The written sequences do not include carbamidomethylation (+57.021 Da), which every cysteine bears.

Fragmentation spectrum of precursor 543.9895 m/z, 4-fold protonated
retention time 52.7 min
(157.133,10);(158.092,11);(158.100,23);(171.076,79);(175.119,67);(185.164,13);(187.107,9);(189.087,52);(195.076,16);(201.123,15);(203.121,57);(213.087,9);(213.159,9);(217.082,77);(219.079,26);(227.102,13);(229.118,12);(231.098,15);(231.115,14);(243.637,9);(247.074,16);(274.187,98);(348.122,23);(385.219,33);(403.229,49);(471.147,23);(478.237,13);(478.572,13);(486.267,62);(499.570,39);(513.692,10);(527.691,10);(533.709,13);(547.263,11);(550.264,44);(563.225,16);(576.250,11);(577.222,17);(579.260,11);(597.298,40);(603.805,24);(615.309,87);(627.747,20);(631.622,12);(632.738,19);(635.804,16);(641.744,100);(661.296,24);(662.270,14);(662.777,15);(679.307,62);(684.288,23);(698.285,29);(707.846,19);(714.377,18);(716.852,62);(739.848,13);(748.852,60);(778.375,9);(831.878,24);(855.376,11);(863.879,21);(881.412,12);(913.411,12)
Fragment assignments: y1 at 175.12 | y2 at 274.19 | y3 at 403.23 | y4 at 550.26 | y5 at 679.31 | y6 at 778.38 | y9++ at 579.26 | y10++ at 635.80 | y12++ at 748.85 | y14++ at 863.88 | y15++ at 913.41 | b2 at 217.08 | b3 at 348.12 | y1-NH3 at 158.09 | y3-H2O at 385.22 | y4-CH4SO at 486.27 | y5-CH4SO at 615.31 | y5-H2O at 661.30 | y6-CH4SO at 714.38 | y9-CH4SO++ at 547.26 | y10-CH4SO++ at 603.81 | y12-CH4SO++ at 716.85 | y12-H2O++ at 739.85 | y14-CH4SO++ at 831.88 | y15-CH4SO++ at 881.41 | a2 at 189.09
Best match: TDMVDDPELVELVEM[Oxidation]EVR with a calcium ion in place of two protons (+37.947 Da) (unlocalised)
Confidence: fairly high
Also possible: none close
Protein match: Elongation factor Tu (tuf, B5Y989); Location: 138-155; Protein's organism: Coprothermobacter proteolyticus

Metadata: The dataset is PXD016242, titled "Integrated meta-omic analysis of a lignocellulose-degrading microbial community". Recorded for this sample: organism: SEM1b microbial consortium (Ruminiclostridium thermocellum, Coprothermobacter proteolyticus, Methanothermobacter thermautotrophicus and others); material: cells from culture; medium: spruce cellulose medium; time: 18 h. Proteolytic enzyme: trypsin. The instrument was Q Exactive, and the fragmentation method was HCD.